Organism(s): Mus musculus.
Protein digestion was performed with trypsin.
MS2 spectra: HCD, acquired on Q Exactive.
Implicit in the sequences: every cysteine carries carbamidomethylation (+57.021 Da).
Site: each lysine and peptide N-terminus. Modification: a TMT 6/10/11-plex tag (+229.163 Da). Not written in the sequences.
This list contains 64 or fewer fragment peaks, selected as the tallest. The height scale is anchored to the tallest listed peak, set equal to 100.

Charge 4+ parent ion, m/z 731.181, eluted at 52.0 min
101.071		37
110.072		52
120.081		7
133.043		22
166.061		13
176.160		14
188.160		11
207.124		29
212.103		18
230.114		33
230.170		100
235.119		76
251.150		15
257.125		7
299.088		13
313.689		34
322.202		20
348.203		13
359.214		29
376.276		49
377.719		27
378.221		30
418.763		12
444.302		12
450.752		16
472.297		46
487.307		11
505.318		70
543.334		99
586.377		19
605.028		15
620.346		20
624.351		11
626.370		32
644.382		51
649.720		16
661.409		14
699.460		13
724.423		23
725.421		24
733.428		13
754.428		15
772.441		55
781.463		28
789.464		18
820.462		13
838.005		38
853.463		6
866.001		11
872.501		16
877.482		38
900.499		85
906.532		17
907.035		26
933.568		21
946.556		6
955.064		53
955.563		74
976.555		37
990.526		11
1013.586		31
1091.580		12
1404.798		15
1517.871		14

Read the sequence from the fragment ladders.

The precursor, m/z 731.181 with charge state 4+, has neutral mass 2920.695 Da.

Here is the y series, read from the C-terminus and starting from water plus a proton (19.018):
y1 376.276: +357.258 = K(+229.16)
y2 505.318: +129.042 = E
y3 620.346: +115.028 = D
y4 733.428: +113.082 = L/I
y5 820.462: +87.034 = S
y6 877.482: +57.020 = G
y7 976.555: +99.073 = V
y8 1091.580: +115.025 = D
Last y -> MH+ (whole peptide): 1830.12 = a gap that this step does not resolve

b ladder, starting at 1.007 for a proton, read from the N-terminus:
b1 359.214: +358.207 = E with the terminal +229.16
b2 472.297: +113.083 = L/I
b3 543.334: +71.037 = A
b4 644.382: +101.048 = T
b5 772.441: +128.059 = Q
b6 900.499: +128.058 = Q
b7 1013.586: +113.087 = L/I

Joining the ladders at b 1013.586 and y 1091.580: 817.54 = a gap that this step does not resolve

These steps get as far as ELATQQL[gap 817.54]DVGSLDEK, leaving the gaps open. Read L as L or I.

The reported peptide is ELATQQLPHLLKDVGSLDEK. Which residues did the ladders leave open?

PHLLK(+229.16) accounts for the 817.54 gap (calc. 817.538).
Calculated mass 2920.684 Da; observed 2920.695 Da.

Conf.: 99%
Interpreted peaks:
230.170	cleaved tag
543.334	b(3)
900.499	b(6)
235.119	internal-PH
955.563	y(13)++ isotope
505.318	y(2)
772.441	b(5)
955.064	y(13)++
110.072	imm H
644.382	b(4)
376.276	y(1)
472.297	b(2)
838.005	y(11)++
877.482	y(6)
976.555	y(7)
101.071	imm Q
230.114	internal-TQ
626.370	b(4)-H2O
1013.586	b(7)
207.124	internal-PH-CO
359.214	b(1)
781.463	y(10)++
907.035	y(12)++ isotope
933.568	internal-PHLLKD
620.346	y(3)
586.377	internal-LKD
212.103	internal-TQ-H2O
906.532	y(12)++
872.501	a(6)
251.150	internal-HL
754.428	b(5)-H2O
699.460	internal-LLKD
733.428	y(4)
348.203	internal-LPH
820.462	y(5)
1091.580	y(8)
444.302	a(2)
624.351	b(9)++
487.307	y(2)-H2O
257.125	internal-QQ
946.556	y(13)-NH3++